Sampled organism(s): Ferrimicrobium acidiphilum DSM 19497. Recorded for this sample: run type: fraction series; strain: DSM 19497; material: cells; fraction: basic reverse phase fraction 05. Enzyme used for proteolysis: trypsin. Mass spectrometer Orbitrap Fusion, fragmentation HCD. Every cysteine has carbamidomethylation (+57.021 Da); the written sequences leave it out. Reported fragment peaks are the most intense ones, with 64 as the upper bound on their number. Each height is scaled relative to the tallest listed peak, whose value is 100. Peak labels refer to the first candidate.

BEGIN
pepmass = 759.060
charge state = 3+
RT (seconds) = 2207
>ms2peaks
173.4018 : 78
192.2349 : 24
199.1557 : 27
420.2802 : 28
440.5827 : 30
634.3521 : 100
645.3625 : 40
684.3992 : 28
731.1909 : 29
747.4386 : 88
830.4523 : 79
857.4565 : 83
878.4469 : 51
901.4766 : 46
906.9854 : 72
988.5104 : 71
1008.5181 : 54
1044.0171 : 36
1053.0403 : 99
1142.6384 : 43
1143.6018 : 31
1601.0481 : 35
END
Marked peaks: y6 645.3625 | y8 830.4523 | y16++ 857.4565 | y9 901.4766 | y17++ 906.9854 | y18++ 988.5104 | y19-H2O++ 1044.0171 | y19++ 1053.0403 | y11 1142.6384
Plausible peptides:
  AVEYVFMGHVLQAGQGQITAR 90%
PTMs: none | Calculated monoisotopic mass: 2274.1579 Da | Intensity explained: 49% | Precursor neutral mass: 2274.158 Da